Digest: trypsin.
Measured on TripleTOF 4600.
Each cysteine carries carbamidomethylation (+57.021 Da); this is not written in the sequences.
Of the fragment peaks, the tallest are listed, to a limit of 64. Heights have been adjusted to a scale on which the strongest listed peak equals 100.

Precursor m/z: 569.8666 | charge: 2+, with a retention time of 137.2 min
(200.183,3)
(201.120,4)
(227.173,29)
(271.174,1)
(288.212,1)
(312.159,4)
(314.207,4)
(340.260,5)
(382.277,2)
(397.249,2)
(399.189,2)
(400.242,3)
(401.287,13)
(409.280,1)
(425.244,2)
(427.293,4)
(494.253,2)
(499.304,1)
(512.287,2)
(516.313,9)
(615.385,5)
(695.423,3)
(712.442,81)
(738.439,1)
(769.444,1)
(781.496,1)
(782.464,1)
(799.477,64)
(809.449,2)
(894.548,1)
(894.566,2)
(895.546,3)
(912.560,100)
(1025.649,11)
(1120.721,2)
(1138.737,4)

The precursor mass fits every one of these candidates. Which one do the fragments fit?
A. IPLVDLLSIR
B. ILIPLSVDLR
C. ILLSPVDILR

C, ILLSPVDILR. In terms of matched b and y ions, the counts are 1 for A, 6 for B and 12 for C.

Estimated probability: 99%
Peak identities: y3 (401.287); y4 (516.313); y5 (615.385); y6 (712.442); y7 (799.477); y7^2+ (400.242); y8 (912.560); y9 (1025.649); b2 (227.173); b3 (340.260); b4 (427.293); b7 (738.439); y2-NH3 (271.174); y8-H2O (894.548); b4-H2O (409.280); internal-LLS (314.207); internal-LSPV (397.249); internal-SPVD (399.189); internal-PVDI (425.244)